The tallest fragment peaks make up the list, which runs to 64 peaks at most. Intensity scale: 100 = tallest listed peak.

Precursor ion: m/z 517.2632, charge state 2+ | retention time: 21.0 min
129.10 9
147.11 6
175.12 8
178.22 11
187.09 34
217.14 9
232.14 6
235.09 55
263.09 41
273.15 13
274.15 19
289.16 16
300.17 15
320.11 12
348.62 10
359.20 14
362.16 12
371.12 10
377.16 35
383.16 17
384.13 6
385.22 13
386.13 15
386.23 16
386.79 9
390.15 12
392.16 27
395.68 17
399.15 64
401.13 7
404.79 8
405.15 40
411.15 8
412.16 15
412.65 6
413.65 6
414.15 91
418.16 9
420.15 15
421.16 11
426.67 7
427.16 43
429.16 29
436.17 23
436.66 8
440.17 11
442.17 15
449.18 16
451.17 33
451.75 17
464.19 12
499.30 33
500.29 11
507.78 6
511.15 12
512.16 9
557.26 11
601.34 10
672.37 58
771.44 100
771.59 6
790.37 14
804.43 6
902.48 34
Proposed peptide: MMVANKPDK
Certainty: 0.99
Mods: none
Elemental formula: C43H76N12O13S2
Mass error: +2.2 ppm
Explained intensity: 29%
Bond coverage: 6 of 8
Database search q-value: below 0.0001
Species: Mus musculus
Observed mass: 1032.512 Da
Fragment matches:
147.11 y1+
359.20 y3+
601.34 y5+
672.37 y6+
771.44 y7+
386.23 y7++
902.48 y8+
451.75 y8++
263.09 b2+
362.16 b3+
129.10 y1-H2O+
235.09 a2+

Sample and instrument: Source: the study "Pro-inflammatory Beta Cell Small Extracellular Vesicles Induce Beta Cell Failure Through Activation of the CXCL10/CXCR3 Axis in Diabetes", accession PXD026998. The sample comes from Mus musculus. Pelleted small EVs lysed in 2% SDS, BCA quantified, trypsin digested overnight; nanoLC-MS/MS on Orbitrap Fusion Lumos in data-dependent mode; MaxQuant/Andromeda search against mouse SwissProt, label-free with match between runs. Enzyme: trypsin. The instrument was Orbitrap Fusion Lumos, and the fragmentation method was HCD.